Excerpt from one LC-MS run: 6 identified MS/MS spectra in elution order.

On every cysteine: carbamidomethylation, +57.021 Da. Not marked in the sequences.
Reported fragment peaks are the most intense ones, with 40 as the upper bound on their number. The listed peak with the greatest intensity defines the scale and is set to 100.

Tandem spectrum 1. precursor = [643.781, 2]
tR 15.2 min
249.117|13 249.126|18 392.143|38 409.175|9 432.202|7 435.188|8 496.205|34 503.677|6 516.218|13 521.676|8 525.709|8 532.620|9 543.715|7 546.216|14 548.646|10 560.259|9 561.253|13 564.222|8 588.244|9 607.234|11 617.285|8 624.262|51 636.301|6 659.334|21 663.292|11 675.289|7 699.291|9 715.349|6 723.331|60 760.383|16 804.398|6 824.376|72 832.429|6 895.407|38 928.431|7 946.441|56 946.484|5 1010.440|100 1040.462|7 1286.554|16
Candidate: FEDATVQSDM[Oxidation]K 0.99
PTMs: oxidation on M10; Elemental formula: C53H83N13O22S; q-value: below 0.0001; Species: Bos taurus; Neutral mass: 1285.547 Da
Fragment ions:
  409.175 y3
  496.205 y4
  624.262 y5
  723.331 y6
  824.376 y7
  895.407 y8
  1010.440 y9
  392.143 b3
  564.222 b5
  663.292 b6
  607.234 y5-NH3
  659.334 y6-CH4SO
  760.383 y7-CH4SO
  946.441 y9-CH4SO
  546.216 b5-H2O
  1286.554 precursor

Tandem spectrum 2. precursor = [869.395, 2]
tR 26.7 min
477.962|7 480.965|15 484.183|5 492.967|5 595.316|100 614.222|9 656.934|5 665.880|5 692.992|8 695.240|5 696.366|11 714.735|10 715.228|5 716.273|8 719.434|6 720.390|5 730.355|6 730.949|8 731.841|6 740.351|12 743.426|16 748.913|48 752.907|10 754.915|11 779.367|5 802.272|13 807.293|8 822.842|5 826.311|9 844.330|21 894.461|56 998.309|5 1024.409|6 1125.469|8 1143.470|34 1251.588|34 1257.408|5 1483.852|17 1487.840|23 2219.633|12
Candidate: EEVEGGDQPTTPPEPR 0.90
PTMs: none; Elemental formula: C72H112N20O30; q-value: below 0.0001; Species: Bos taurus; Neutral mass: 1736.775 Da
Fragment ions:
  595.316 y5
  696.366 y6
  894.461 y8
  1251.588 y12
  740.351 y14^2+
  716.273 b7
  844.330 b8
  1143.470 b11
  731.841 y14-NH3^2+
  826.311 b8-H2O
  1024.409 b10-H2O
  1125.469 b11-H2O

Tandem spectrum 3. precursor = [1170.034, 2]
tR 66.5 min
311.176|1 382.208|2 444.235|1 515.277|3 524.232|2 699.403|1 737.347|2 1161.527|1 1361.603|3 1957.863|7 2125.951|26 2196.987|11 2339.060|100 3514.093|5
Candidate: AAAPAPEEELDECEQALAAEPK 0.90
PTMs: only the fixed ones; Elemental formula: C98H155N25O39S; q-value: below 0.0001; Neutral mass: 2338.053 Da
Fragment ions:
  515.277 y5
  699.403 y7
  1957.863 y17
  2125.951 y19
  2196.987 y20
  311.176 b4
  382.208 b5
  737.347 b8
  1161.527 precursor-NH3^2+
  2339.060 precursor
  524.232 int(PAPEE)

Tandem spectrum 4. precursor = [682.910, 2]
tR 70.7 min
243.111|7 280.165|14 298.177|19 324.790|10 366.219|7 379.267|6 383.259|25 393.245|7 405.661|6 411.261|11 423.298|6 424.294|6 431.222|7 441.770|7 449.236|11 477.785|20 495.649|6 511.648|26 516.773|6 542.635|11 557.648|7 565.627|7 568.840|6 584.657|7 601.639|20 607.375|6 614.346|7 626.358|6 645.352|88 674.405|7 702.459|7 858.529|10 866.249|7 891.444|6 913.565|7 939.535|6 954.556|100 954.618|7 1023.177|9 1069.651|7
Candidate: LPSIPLVPVSSQK 0.90
PTMs: none; Elemental formula: C63H109N15O18; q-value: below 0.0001; Species: Bos taurus; Neutral mass: 1363.805 Da
Fragment ions:
  449.236 y4
  645.352 y6
  954.556 y9
  477.785 y9^2+
  298.177 b3
  411.261 b4
  431.222 y4-H2O
  568.840 y11-H2O^2+
  280.165 b3-H2O
  702.459 b7-H2O
  674.405 precursor-NH3^2+
  423.298 int(IPLV)

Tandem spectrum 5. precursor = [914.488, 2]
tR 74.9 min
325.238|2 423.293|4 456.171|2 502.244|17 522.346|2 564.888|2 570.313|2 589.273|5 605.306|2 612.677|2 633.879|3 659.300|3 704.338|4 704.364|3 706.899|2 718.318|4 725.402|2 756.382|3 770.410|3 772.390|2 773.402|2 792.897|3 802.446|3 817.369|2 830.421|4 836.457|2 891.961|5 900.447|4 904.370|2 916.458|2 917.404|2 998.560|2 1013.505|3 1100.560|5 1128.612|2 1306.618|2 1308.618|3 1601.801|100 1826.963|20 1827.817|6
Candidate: LLPVVDTM[Oxidation]LQLSPEEK 0.90
PTMs: oxidation on M8; Elemental formula: C81H138N18O27S; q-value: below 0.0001; Species: Bos taurus; Neutral mass: 1826.961 Da
Fragment ions:
  502.244 y4
  589.273 y5
  830.421 y7
  1306.618 y11
  1601.801 y14
  423.293 b4
  998.560 b9
  792.897 y14-NH3^2+
  659.300 int(PVVDTM[Oxidation])

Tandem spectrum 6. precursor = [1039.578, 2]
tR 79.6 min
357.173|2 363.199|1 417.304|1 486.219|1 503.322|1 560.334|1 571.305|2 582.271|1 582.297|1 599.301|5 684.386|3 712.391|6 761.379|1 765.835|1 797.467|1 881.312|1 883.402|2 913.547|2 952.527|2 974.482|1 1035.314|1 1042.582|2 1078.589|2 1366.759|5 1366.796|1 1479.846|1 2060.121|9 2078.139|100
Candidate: ELNEILPNLEPEALSLRK 0.90
PTMs: none; Elemental formula: C92H156N24O30; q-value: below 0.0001; Species: Bos taurus; Neutral mass: 2077.141 Da
Fragment ions:
  503.322 y4
  913.547 y8
  1042.582 y9
  1366.759 y12
  1479.846 y13
  357.173 b3
  486.219 b4
  599.301 b5
  712.391 b6
  582.271 b5-NH3
  571.305 a5
  684.386 a6
  2078.139 precursor

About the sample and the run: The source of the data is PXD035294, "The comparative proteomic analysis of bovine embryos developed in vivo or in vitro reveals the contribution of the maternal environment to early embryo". The sample derives from Bos taurus. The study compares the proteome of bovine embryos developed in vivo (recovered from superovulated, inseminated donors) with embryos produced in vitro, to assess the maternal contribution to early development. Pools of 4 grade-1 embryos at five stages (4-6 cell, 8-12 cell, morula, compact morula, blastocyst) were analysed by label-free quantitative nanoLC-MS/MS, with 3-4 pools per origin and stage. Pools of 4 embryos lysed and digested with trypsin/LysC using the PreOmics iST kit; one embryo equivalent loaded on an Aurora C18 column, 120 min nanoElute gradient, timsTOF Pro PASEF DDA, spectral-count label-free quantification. Recorded for this sample: material: pool of 4 embryos; time: 8-12 cell stage. For digestion, trypsin was used. Instrument used: timsTOF.